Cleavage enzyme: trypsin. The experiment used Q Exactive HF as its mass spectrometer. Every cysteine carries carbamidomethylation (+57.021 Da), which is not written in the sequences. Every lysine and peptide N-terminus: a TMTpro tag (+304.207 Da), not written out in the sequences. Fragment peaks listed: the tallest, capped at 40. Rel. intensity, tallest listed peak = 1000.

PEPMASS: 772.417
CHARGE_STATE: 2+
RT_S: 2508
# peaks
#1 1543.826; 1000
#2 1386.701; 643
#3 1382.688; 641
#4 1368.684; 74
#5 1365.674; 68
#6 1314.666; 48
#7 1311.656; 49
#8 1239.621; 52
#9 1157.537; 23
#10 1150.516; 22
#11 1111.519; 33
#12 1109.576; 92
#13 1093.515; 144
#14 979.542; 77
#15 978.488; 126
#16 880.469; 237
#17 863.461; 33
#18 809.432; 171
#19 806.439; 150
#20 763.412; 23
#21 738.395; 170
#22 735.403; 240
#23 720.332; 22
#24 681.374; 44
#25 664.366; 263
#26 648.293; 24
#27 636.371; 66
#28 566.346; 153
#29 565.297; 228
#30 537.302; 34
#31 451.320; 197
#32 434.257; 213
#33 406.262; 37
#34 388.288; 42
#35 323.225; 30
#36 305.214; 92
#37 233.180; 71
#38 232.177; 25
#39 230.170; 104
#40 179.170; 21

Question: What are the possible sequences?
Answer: {"EMVAAGDN[Deamidated]K": "confident, 99%"}

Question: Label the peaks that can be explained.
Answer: 305.214: cleaved tag, 406.262: a1, 434.257: b1, 451.320: y1, 537.302: a2, 565.297: b2, 566.346: y2, 636.371: a3, 664.366: b3, 681.374: y3, 735.403: b4, 738.395: y4, 763.412: parent-18^2, 806.439: b5, 809.432: y5, 863.461: b6, 880.469: y6, 978.488: b7, 979.542: y7, 1093.515: b8, 1543.826: parent

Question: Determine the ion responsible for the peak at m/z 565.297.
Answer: m/z 565.297: b2, the first 2 residues (EM), charge 1+.

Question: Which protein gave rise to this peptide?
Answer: Glutaminase kidney isoform, mitochondrial (Gls, P13264), residues 127 to 135.

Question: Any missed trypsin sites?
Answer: No.